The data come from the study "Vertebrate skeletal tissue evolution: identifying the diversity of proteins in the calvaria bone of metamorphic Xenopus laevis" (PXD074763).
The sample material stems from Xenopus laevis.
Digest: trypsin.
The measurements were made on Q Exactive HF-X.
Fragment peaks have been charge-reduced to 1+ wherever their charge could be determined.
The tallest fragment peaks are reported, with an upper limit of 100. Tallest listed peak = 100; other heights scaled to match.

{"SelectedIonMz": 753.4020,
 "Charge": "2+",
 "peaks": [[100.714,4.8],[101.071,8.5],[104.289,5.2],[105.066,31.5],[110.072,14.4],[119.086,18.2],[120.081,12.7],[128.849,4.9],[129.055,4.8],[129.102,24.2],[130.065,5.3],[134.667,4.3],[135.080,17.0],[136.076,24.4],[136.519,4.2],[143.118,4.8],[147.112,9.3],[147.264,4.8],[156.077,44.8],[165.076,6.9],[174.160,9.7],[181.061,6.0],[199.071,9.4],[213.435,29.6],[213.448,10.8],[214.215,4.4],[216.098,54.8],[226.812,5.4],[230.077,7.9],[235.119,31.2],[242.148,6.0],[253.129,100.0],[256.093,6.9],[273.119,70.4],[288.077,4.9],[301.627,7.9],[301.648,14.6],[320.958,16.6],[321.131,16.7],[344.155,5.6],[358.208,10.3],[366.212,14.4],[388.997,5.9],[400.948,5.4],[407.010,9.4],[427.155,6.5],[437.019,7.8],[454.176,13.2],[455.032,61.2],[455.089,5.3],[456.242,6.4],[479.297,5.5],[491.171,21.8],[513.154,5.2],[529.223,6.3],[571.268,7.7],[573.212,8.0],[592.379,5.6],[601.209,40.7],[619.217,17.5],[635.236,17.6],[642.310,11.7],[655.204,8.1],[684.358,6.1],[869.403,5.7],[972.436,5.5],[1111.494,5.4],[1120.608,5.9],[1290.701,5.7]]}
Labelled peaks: 253.129 y2, 273.119 b3, 216.098 b2, 156.077 y1, 235.119 y2-H2O, 110.072 immonium H, 366.212 y3, 199.071 b2-NH3, 101.071 immonium Q, 256.093 b3-NH3, 456.242 DNII internal, 242.148 GLA internal, 1120.608 y10, 1290.701 y12, 592.379 y5, 479.297 y4
ID: SQGLADDNIIILPH, probability 99%
Molecular formula: C66H108N18O22 | Calculated monoisotopic mass: 1504.7886 Da | Intensity explained: 39% | Backbone bonds with an ion: 8 of 13 | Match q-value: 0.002 | Precursor neutral mass: 1504.789 Da | Residues the ladder does not order: S1-Q2, A5-I9